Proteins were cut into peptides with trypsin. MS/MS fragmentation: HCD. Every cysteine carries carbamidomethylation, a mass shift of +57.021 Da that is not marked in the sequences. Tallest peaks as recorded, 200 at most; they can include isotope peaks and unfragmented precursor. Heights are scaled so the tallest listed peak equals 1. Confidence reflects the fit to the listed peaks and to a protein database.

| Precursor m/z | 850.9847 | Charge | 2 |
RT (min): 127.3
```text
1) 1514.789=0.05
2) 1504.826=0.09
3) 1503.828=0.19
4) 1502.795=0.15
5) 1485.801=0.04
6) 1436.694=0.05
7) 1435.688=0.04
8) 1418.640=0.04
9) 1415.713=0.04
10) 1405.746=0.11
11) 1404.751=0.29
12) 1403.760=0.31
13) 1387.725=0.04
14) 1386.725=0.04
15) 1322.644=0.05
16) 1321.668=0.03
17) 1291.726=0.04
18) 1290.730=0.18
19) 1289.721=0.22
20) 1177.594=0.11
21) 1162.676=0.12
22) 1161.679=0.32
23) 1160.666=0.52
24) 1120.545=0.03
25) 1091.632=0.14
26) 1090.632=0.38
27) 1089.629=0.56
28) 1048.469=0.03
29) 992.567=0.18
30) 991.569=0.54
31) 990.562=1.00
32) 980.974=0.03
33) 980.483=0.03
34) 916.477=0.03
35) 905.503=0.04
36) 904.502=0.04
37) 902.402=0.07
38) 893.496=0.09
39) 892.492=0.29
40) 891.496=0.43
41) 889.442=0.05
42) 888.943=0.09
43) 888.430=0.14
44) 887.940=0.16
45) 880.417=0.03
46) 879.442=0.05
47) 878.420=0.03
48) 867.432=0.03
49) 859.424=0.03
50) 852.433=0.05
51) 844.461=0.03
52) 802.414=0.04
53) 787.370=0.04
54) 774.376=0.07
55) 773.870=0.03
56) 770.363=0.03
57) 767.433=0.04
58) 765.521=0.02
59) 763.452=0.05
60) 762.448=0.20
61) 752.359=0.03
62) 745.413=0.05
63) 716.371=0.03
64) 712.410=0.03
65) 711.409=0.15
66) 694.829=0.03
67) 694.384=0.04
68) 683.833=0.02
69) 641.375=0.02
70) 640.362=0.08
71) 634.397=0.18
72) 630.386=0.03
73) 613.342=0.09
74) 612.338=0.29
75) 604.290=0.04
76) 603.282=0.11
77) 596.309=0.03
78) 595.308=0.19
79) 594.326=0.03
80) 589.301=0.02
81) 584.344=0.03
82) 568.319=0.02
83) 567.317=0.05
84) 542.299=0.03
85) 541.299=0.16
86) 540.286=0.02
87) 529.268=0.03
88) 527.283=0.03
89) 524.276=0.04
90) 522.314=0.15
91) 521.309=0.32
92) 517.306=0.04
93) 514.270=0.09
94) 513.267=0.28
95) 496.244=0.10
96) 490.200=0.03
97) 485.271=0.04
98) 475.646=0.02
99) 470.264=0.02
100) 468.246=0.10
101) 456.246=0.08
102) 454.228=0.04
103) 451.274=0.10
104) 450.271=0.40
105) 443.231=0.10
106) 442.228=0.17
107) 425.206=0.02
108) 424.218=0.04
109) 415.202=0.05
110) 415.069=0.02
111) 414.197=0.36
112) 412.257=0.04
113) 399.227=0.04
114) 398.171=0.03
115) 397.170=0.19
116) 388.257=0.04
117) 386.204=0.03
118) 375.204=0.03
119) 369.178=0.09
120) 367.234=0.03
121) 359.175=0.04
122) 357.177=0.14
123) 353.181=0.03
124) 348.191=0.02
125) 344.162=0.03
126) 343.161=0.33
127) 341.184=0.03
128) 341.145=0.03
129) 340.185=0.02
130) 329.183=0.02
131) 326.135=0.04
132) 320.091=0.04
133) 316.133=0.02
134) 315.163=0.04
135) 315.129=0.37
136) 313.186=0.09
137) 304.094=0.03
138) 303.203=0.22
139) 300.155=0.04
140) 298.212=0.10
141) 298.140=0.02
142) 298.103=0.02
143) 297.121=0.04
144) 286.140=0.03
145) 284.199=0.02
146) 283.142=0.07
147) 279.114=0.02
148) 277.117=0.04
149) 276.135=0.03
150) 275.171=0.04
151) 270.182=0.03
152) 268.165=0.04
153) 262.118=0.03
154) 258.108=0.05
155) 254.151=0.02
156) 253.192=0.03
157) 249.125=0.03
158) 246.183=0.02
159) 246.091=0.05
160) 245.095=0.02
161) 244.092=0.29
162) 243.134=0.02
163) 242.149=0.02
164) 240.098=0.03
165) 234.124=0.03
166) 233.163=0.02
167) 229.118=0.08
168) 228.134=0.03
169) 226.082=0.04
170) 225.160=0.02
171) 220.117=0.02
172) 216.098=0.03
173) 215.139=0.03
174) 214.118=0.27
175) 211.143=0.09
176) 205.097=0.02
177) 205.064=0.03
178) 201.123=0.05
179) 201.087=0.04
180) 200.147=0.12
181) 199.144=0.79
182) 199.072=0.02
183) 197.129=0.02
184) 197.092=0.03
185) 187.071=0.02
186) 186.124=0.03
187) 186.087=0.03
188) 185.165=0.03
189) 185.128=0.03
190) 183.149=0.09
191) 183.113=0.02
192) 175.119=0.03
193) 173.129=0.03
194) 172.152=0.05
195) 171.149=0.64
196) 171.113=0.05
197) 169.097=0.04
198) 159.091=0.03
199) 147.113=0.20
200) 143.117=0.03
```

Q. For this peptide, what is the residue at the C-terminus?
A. The residue is lysine (K).

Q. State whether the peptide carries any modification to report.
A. No modification to report.

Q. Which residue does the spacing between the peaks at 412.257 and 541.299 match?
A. Taking the difference yields 129.042, in agreement with glutamate (E), residue mass 129.043.

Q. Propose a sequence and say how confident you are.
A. VVVNEAVVEQIAFGVK
Posterior probability: 99%
Competing matches: none

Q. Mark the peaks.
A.
- 147.113: y1
- 246.183: y2
- 303.203: y3
- 450.271: y4
- 521.309: y5
- 634.397: y6
- 762.448: y7
- 891.496: y8
- 990.562: y9
- 1089.629: y10
- 1160.666: y11
- 1289.721: y12
- 1403.760: y13
- 199.144: b2
- 298.212: b3
- 412.257: b4
- 541.299: b5
- 612.338: b6
- 711.409: b7
- 1386.725: y13-NH3
- 1485.801: y14-NH3
- 524.276: b5-NH3
- 594.326: b6-H2O
- 595.308: b6-NH3
- 694.384: b7-NH3
- 171.149: a2
- 584.344: a6
- 143.117: AV-CO internal
- 171.113: AV internal
- 185.128: IA internal
- 186.124: VN-CO internal
- 201.087: EA internal
- 201.123: VE-CO internal
- 205.097: FG internal
- 214.118: VN internal
- 216.098: NE-CO internal
- 226.082: NE-H2O internal
- 229.118: VE internal
- 240.098: EQ-H2O internal
- 242.149: QI internal
- 244.092: NE internal
- 258.108: EQ internal
- 270.182: AVV internal
- 276.135: AFG internal
- 297.121: NEA-H2O internal
- 300.155: EAV internal
- 313.186: VVN internal
- 315.129: NEA internal
- 343.161: VNE internal
- 357.177: VEQ internal
- 375.204: AFGV internal
- 399.227: EAVV internal
- 414.197: VNEA internal
- 442.228: VVNE internal
- 456.246: VVEQ internal
- 470.264: VEQI internal
- 172.152: a2 13C
- 200.147: b2 13C
- 245.095: NE internal 13C
- 316.133: NEA internal 13C
- 344.162: VNE internal 13C
- 415.202: VNEA internal 13C
- 443.231: VVNE internal 13C
- 451.274: y4 13C
- 522.314: y5 13C
- 542.299: b5 13C
- 596.309: b6-NH3 13C
- 613.342: b6 13C
- 712.410: b7 13C
- 763.452: y7 13C
- 892.492: y8 13C
- 893.496: y8 13C2
- 991.569: y9 13C
- 992.567: y9 13C2
- 1090.632: y10 13C
- 1091.632: y10 13C2
- 1161.679: y11 13C
- 1162.676: y11 13C2
- 1290.730: y12 13C
- 1291.726: y12 13C2
- 1387.725: y13-NH3 13C